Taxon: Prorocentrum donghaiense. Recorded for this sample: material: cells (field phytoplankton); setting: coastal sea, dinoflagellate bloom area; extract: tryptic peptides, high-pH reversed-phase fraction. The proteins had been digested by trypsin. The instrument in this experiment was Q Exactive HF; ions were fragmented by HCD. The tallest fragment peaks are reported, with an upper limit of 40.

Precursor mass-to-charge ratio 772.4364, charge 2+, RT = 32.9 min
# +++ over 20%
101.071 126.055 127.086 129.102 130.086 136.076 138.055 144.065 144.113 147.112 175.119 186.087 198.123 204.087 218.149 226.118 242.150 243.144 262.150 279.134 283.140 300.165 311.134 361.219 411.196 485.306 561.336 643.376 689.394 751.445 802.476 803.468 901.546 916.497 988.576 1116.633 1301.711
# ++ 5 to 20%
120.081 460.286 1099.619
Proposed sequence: (+43.01)-KAGQQSVLQTVVSR (moderate); alternatively K(+43.01)AGQQSVLQTVVSR (very low)
Localization is not certain.
From protein: Sidoreflexin (PCOR1329_LOCUS58042, A0ABN9VII3)
Protein positions: 294-307
Annotated peaks (first sequence): 175.119 (y1), 262.150 (y2), 361.219 (y3), 460.286 (y4), 561.336 (y5), 689.394 (y6), 802.476 (y7), 901.546 (y8), 988.576 (y9), 1116.633 (y10), 1301.711 (y12), 243.144 (b2), 300.165 (b3), 226.118 (b2-NH3), 283.140 (b3-NH3), 411.196 (b4-NH3), 144.113 (a1), 186.087 (internal-GQ), 242.150 (internal-LQ), 101.071 (imm(Q))